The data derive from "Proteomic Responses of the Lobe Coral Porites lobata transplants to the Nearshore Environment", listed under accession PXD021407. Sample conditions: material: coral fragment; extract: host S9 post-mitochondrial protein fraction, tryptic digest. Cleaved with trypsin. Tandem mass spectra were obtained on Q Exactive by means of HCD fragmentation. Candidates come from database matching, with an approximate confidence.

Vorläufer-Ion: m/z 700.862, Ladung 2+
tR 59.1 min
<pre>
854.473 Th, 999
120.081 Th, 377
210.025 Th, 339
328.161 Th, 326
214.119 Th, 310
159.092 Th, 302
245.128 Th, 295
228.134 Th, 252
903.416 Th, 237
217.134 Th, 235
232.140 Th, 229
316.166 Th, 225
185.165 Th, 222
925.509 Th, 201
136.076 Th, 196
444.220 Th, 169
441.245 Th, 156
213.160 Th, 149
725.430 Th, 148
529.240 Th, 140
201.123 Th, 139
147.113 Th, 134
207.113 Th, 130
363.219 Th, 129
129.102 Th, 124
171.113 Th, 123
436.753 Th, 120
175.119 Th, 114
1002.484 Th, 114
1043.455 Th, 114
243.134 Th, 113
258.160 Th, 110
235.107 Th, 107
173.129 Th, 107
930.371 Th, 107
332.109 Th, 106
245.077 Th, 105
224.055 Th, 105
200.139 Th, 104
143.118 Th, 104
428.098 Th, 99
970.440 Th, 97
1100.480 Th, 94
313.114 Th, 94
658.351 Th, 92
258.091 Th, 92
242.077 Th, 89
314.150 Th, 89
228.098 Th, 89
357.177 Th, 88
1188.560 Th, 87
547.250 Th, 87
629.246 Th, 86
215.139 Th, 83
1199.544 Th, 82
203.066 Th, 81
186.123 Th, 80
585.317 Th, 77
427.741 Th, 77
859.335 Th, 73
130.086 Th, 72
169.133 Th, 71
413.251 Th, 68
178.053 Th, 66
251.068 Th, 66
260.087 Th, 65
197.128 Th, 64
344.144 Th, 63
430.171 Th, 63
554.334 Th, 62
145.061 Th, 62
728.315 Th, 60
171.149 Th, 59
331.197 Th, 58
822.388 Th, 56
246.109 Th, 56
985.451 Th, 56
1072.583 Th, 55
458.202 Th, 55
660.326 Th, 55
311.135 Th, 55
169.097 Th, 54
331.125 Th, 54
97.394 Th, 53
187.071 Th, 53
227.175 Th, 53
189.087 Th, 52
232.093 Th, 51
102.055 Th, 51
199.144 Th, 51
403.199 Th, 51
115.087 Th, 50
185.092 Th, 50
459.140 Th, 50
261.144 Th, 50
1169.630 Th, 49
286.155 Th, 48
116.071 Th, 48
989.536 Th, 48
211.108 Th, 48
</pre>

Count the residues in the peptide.
Residues: 14.

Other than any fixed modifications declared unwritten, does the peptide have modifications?
The answer is no.

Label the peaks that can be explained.
120.081: imm. F | 145.061: b(2)+ | 175.119: y(1)+ | 232.093: b(3)+ | 232.140: y(2)+ | 311.135: b(4)-H2O+ | 316.166: int PFA | 403.199: int SPFA | 427.741: y(8)++ | 444.220: y(4)+ | 458.202: b(5)-H2O+ | 529.240: b(6)-H2O+ | 547.250: b(6)+ | 585.317: y(11)++ | 658.351: y(6)+ | 854.473: y(8)+ | 925.509: y(9)+ | 1072.583: y(10)+ | 1169.630: y(11)+

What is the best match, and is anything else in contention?
SGSPFAPVTLPDGR 99%